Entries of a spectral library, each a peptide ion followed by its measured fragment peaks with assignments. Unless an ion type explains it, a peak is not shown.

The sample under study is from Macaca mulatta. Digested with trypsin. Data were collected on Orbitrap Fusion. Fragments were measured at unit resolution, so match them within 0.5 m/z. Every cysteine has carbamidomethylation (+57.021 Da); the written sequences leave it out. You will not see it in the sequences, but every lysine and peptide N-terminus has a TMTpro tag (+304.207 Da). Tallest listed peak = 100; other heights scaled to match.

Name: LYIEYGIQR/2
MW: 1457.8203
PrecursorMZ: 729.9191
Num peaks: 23
390.3 9 a1
418.3 39 b1
456.3 6 y4-17
553.4 7 a2
581.3 30 b2
636.4 100 y5
637.3 20 y5 iso1
694.5 33 b3
721.0 34 p-18^2+
765.5 22 y6
766.5 7 y6 iso1
823.6 79 b4
824.4 11 b4 iso1
878.5 24 y7
879.7 5 y7 iso1
986.6 14 b5
1041.6 95 y8
1042.5 27 y8 iso1
1043.6 24 b6
1156.8 26 b7
1157.6 6 b7 iso1
1284.8 20 b8
1285.7 6 b8 iso1
Probability: 99%

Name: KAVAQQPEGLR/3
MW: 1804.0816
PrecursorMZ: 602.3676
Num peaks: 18
345.3 35 y3
369.3 27 b1^2+
404.8 31 b2^2+
454.4 59 b3^2+
489.9 45 b4^2+
553.9 38 b5^2+
571.4 39 y5
572.4 18 y5 iso1
596.7 61 p-18^3+
617.9 100 b6^2+
699.4 11 y6
731.0 57 b8^2+
816.1 40 b10^2+
898.5 44 y8
899.5 16 y8 iso1
997.6 15 y9
1068.7 19 y10
1069.8 14 y10 iso1
Probability: 99%

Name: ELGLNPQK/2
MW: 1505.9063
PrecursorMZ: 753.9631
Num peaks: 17
434.3 18 b1
451.4 25 y1
547.4 13 b2
579.4 9 y2
604.4 13 b3
676.5 100 y3
677.5 16 y3 iso1
717.5 31 b4
718.3 10 b4 iso1
744.9 25 p-18^2+
790.5 25 y4
803.5 12 a5
831.5 85 b5
903.5 13 y5
960.6 18 y6
1056.6 14 b7
1073.8 22 y7
Probability: 99%

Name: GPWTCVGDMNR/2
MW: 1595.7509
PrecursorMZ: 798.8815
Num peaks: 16
362.2 16 b1
420.2 71 y3
421.2 17 y3 iso1
592.3 18 y5
645.4 18 b3
746.5 28 b4
790.0 14 p-18^2+
851.4 27 y7
852.4 9 y7 iso1
906.5 16 b5
952.4 14 y8
953.4 9 y8 iso1
1005.5 23 b6
1006.4 16 b6 iso1
1177.7 100 b8
1235.6 43 y10
Probability: 99%

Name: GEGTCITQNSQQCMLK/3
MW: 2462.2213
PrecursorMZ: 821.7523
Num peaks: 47
428.2 5 y4^2+
451.3 100 y1
452.3 10 y1 iso1
491.3 8 b2
492.2 8 y5^2+
564.4 59 y2
565.3 12 y2 iso1
599.8 11 y7^2+
633.3 8 b9^2+
649.3 11 b4
656.8 14 y8^2+
676.8 18 b10^2+
695.4 32 y3
696.4 6 y3 iso1
720.9 6 y9^2+
740.9 7 b11^2+
771.4 12 y10^2+
795.9 9 b12-18^2+
804.9 32 b12^2+
809.3 10 b5
855.5 38 y4
856.5 11 y4 iso1
876.4 9 b13-18^2+ or b13-17^2+
884.9 58 b13^2+
904.4 4 b6-18
905.5 19 b6-17
922.5 40 b6
923.4 11 b6 iso1
950.4 21 b14^2+
983.5 17 y5
984.5 6 y5 iso1
986.9 5 y14^2+
998.0 6 b15-18^2+
1007.0 50 b15^2+
1023.4 14 b7
1024.4 5 b7 iso1
1111.6 5 y6
1151.6 27 b8
1198.6 6 y7
1199.6 4 y7 iso1
1265.6 11 b9
1266.7 5 b9 iso1
1312.6 5 y8
1352.7 7 b10
1480.7 11 b11
1481.6 7 b11 iso1
1608.8 7 b12
Probability: 99%